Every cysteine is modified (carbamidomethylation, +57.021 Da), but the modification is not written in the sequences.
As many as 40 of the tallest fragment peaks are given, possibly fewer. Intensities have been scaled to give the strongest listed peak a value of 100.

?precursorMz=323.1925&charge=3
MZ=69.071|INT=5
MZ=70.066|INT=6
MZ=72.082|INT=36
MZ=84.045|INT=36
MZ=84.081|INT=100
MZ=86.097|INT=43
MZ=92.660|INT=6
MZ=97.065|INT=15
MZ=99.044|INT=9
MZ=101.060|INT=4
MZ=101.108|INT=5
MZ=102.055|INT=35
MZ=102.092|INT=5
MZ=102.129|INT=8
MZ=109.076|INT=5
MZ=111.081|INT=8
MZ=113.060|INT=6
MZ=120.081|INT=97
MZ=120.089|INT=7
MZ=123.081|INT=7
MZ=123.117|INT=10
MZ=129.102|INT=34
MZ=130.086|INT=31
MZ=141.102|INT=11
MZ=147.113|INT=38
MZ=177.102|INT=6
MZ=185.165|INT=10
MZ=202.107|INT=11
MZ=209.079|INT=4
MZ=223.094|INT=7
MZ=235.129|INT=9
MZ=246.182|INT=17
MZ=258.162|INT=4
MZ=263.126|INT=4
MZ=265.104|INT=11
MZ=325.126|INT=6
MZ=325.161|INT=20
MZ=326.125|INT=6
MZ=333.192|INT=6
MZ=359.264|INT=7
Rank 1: KFGFELVK (high, 95%)
PTMs: none
Error: +1.9 ppm
Backbone bonds with an ion: 4 of 7
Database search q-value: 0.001
Protein: RRP12-like protein (RRP12, Q5JTH9)
Protein positions: 1014-1021
Neutral mass: 966.556 Da
Residues whose order the peaks leave open: K1-G3, F4-E5
Marked peaks:
- 84.081: imm. K-NH3
- 120.081: imm. F
- 86.097: imm. L/I
- 147.113: y1
- 84.045: imm. E-H2O
- 72.082: imm. V
- 102.055: imm. E
- 129.102: y1-H2O
- 130.086: y1-NH3
- 246.182: y2
- 359.264: y3
- 333.192: b3
- 101.108: a1
- 258.162: b2-H2O

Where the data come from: Sample species: Homo sapiens. Conditions of this sample: strain: MO3.13 oligodendroglial cell line; material: cells; treatment: untreated control; medium: DMEM high glucose with 10% FBS. The enzyme used for digestion was trypsin. MS/MS on Q Exactive, fragmentation by HCD.